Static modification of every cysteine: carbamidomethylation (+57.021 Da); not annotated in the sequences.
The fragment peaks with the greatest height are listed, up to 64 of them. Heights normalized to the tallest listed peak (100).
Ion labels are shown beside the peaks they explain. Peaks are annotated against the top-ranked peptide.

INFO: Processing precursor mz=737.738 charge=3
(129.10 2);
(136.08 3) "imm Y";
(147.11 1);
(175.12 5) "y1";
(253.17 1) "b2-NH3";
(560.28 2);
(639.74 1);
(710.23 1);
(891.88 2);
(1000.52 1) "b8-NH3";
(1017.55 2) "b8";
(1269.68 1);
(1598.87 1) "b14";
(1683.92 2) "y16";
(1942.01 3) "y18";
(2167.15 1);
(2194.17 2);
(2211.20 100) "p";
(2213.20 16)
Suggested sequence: LREEAYVRPVIGNTPAAQAR, high, 90%
Modified residues: none
Share of listed intensity explained: 80%
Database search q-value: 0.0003
Taxon: Trypanosoma brucei
Neutral mass: 2210.192 Da

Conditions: The specimen is from Trypanosoma brucei. The sample: material: cells; time: bloodstream form. Protein digestion was performed with trypsin. Note that the instrument was Q Exactive. Fragments with a clear isotope pattern were recalculated as singly charged ions.